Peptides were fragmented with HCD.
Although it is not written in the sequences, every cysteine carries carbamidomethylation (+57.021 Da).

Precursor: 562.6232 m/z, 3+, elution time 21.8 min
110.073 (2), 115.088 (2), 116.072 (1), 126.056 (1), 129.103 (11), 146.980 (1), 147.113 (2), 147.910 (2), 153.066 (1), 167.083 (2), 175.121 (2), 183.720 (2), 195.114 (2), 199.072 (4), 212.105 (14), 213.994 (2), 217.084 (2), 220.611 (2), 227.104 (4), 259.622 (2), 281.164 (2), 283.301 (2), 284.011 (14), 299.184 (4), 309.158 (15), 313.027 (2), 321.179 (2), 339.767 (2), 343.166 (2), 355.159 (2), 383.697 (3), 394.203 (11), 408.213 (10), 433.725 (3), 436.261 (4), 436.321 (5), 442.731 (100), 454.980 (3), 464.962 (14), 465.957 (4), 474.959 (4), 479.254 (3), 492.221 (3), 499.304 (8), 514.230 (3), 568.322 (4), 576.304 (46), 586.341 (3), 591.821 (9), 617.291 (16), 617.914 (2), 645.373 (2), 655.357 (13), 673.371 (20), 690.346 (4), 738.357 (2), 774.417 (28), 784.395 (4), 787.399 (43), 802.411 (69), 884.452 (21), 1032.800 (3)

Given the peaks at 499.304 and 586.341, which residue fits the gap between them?
The difference is 87.037, which corresponds to serine (S), residue mass 87.032.

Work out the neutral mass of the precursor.
Neutral mass: 1684.848 Da; formula: (m/z − 1.00728) × 3.

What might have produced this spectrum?
(+43.01)-VRVTSSEPPNPASSSK, probability 0.99

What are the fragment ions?
115.088 -> a1, 129.103 -> y1-18, 147.113 -> y1, 195.114 -> internal PP, 199.072 -> internal SE-18, 212.105 -> internal PN, 217.084 -> internal SE, 227.104 -> internal EP, 299.184 -> b2, 309.158 -> internal PPN, 321.179 -> y3, 343.166 -> internal PASS, 394.203 -> y8^2, 408.213 -> y4, 433.725 -> y9-18^2, 442.731 -> y9^2, 479.254 -> y5, 499.304 -> b4, 568.322 -> b5-18, 576.304 -> y6, 586.341 -> b5, 645.373 -> a6, 655.357 -> b6-18, 673.371 -> b6, 690.346 -> y7, 774.417 -> a7, 784.395 -> b7-18, 787.399 -> y8, 802.411 -> b7, 884.452 -> y9

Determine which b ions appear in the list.
b2, b4, b5, b6 and b7.

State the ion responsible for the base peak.
The identity of the m/z 442.731 peak is y9^2: the last 9 residues (PPNPASSSK), charge 2+.

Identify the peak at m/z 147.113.
It is y1 at m/z 147.113: the last residue (K), charge 1+.